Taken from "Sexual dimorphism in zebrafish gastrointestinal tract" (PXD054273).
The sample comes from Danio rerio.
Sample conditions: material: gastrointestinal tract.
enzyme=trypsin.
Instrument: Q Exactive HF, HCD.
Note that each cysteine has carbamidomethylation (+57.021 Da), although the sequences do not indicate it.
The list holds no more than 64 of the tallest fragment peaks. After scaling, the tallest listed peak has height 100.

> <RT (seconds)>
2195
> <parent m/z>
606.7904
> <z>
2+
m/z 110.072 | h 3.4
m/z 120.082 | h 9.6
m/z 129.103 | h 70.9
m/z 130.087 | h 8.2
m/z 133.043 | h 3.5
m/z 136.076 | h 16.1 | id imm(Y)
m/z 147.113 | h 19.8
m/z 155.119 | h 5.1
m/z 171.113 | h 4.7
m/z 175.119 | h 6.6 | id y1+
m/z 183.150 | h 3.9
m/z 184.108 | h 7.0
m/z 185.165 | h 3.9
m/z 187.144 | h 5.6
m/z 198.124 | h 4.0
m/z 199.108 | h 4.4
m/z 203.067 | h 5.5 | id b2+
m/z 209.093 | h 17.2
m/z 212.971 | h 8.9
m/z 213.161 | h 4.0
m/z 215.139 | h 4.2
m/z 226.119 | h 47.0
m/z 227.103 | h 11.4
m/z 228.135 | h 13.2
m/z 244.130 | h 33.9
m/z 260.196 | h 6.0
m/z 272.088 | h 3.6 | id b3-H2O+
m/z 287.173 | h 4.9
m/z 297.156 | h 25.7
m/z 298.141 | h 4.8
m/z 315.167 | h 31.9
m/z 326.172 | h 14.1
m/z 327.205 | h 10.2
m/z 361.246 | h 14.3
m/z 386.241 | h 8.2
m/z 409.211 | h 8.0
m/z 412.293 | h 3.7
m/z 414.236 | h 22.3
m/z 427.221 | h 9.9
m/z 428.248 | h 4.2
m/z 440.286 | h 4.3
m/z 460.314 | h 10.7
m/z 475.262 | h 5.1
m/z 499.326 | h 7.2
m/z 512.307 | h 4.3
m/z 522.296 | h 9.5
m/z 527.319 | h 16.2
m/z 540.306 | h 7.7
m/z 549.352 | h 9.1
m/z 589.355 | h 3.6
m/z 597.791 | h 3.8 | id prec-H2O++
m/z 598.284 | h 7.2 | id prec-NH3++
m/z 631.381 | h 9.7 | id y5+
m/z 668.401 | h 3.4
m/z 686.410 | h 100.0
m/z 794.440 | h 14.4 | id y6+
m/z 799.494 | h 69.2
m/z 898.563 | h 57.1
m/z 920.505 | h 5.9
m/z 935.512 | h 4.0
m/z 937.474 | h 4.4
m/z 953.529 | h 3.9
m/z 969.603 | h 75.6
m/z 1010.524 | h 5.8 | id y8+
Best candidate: SDSEYTILER - 90%
Backbone bonds with an ion: 4 of 9
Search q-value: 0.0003
Protein's organism: Danio rerio
Observed mass: 1211.566 Da
Order not fixed by the main ion series: S1-D2, S3-E4, T6-E9
Probably co-isolated: DKAVLPEVTIK/2 at m/z 606.86, with 147.113 -> y1+; 244.130 -> b2+; 260.196 -> y2+; 315.167 -> b3+; 361.246 -> y3+; 414.236 -> b4+; 460.314 -> y4+; 527.319 -> b5+; 589.355 -> y5+; 686.410 -> y6+; 799.494 -> y7+; 898.563 -> y8+; 953.529 -> b9+; 969.603 -> y9+